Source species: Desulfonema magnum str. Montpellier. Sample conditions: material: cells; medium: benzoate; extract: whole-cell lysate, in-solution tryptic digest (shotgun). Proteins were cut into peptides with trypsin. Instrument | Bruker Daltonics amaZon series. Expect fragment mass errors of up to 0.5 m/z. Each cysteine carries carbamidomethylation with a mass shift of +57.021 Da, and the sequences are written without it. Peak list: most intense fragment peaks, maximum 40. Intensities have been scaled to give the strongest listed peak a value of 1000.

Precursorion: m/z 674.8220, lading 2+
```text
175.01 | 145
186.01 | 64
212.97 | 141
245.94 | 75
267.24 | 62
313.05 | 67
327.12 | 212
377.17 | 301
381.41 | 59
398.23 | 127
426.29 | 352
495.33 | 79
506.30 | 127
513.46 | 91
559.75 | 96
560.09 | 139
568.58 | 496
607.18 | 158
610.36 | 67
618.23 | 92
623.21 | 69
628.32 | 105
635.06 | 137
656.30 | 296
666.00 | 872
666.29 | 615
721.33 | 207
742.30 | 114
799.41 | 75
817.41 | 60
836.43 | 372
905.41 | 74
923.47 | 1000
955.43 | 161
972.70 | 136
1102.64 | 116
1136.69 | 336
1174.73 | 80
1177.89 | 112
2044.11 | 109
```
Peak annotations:
  175.01 y1+
  212.97 b2+
  245.94 y2+
  327.12 b3+
  377.17 y3+
  398.23 a4+
  426.29 b4+
  495.33 b5-H2O+
  506.30 y4+
  513.46 b5+
  559.75 y10-H2O++
  568.58 y10++
  607.18 y5+
  610.36 b6-H2O+
  618.23 y11++
  628.32 b6+
  666.00 precursor-H2O++
  721.33 y6+
  742.30 b7+
  836.43 y7+
  905.41 y8-H2O+
  923.47 y8+
  955.43 b9-NH3+
  972.70 b9+
  1136.69 y10+
  1174.73 b11+
Potential peptides:
1) IVNVSDNTEMAR, very strong
Modifications: none
Molecular formula: C54H93N17O21S
Theoretical neutral mass: 1347.6453 Da
Mass error: -11.7 ppm
Explained intensity: 75%
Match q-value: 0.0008
Organism: Desulfonema magnum
Observed mass: 1347.629 Da
Order not fixed by the main ion series: none